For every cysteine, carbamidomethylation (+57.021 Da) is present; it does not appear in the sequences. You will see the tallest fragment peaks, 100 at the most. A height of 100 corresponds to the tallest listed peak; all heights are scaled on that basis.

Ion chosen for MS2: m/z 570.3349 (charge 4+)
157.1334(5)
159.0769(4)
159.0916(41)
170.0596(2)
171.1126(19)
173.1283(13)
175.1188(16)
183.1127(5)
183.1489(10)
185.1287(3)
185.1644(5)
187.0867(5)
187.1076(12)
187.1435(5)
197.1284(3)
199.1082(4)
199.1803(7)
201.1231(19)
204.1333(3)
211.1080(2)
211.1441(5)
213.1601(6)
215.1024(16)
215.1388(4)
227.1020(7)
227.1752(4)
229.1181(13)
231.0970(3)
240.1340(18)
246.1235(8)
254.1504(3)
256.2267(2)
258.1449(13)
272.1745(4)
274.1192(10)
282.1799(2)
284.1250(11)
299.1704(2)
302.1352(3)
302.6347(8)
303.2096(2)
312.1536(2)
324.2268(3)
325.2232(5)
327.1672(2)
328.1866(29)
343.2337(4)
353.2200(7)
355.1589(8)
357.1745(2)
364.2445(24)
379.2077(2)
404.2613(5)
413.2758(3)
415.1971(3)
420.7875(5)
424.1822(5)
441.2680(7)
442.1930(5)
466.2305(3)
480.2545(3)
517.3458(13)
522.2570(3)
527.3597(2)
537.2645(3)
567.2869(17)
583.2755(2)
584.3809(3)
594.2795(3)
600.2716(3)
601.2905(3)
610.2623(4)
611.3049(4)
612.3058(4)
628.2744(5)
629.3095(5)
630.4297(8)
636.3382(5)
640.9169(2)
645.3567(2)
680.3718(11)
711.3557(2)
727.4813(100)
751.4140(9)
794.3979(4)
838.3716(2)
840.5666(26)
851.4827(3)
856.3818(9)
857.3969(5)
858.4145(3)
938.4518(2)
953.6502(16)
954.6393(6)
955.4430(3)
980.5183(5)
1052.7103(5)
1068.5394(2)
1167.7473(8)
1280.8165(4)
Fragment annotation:
175.12 → y1
404.26 → y3
517.35 → y4
630.43 → y5
727.48 → y6
364.24 → y6^2+
840.57 → y7
420.79 → y7^2+
953.65 → y8
1052.71 → y9
1167.75 → y10
584.38 → y10^2+
640.92 → y11^2+
171.11 → b2
258.14 → b3
240.13 → b3-H2O
353.22 → b4-H2O
636.34 → b7-H2O
794.40 → b9-H2O
159.08 → int. AS
173.13 → int. SI-CO
183.11 → int. SI-H2O
183.15 → int. IP-CO
185.16 → int. VI-CO
187.11 → int. DV-CO
187.14 → int. IT-CO
197.13 → int. IT-H2O
199.11 → int. PE-CO
199.18 → int. IL-CO
201.12 → int. SI
211.14 → int. IP
213.16 → int. VI
215.10 → int. DV
215.14 → int. IT
227.10 → int. PE
227.18 → int. IL
246.12 → int. SW-CO
274.12 → int. SW
284.13 → int. PEG
324.23 → int. ILP
325.22 → int. ITK-H2O
343.23 → int. ITK
355.16 → int. PEGA
415.20 → int. WLD
441.27 → int. LDVI
442.19 → int. PEGAS
628.27 → int. PEGASW
159.09 → W immonium
Best match: VASIPEGASWLDVILPIITKR
Posterior probability: 99%
Calculated mass: 2277.3097 Da; Mass error: +0.4 ppm; Cleavages seen: 12 of 20; Protein: Ubiquitin carboxyl-terminal hydrolase (EmuJ_000141500, A0A077RCZ1); Residues the ladder does not order: V1-A2, I4-W10, T19-K20
Likely also present: EVVTEAVEVAISTGFR [z=3] - b2 229.12, b3 328.19, y3 379.21, y4 480.25, y5 567.29, b6 629.31, y6 680.37, y7 751.41

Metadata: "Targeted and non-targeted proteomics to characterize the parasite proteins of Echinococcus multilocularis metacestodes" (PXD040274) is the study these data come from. The sample was prepared from Echinococcus multilocularis. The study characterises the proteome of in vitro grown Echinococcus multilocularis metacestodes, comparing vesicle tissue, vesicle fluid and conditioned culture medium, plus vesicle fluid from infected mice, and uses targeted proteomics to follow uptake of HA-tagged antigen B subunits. Protein cleavage by trypsin. Method used for fragmentation: HCD.